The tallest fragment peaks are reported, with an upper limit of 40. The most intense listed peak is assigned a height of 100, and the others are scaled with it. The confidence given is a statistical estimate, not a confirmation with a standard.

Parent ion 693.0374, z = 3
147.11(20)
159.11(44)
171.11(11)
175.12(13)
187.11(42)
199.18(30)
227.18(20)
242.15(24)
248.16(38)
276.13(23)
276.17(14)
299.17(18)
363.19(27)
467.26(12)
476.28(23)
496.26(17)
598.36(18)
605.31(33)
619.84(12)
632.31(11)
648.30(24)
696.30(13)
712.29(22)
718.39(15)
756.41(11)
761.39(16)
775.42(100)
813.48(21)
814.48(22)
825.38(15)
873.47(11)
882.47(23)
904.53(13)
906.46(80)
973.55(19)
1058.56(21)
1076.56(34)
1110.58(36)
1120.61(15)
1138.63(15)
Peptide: SVIQGLFQQGLMGIEIDTK
P(correct): 0.99
Error: -1.0 ppm
Matched intensity: 60%
Source protein: Short/branched chain specific acyl-CoA dehydrogenase, mitochondrial (ACADSB, Q5EAD4)
Location: 92-110
Measured neutral mass: 2076.090 Da
Order not shown by the fragments: S1-V2, I3-L6, F7-Q9
Labelled peaks:
775.42,y7
906.46,y8
159.11,a2
187.11,b2
248.16,y2
1076.56,y10
605.31,y5
363.19,y3
242.15,internal IQ
276.13,internal FQ
476.28,y4
1058.56,b10
147.11,y1
299.17,internal IQG
598.36,b6
718.39,y6
467.26,b5-H2O
171.11,internal GL

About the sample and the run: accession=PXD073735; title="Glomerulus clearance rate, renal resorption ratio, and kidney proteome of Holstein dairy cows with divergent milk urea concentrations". Organism: Bos taurus. Conditions of this sample: strain: German Holstein; material: kidney cortex and medulla; medium: total mixed ration, 15% crude protein. The peptides come from proteins digested with trypsin. MS instrument: Q Exactive HF.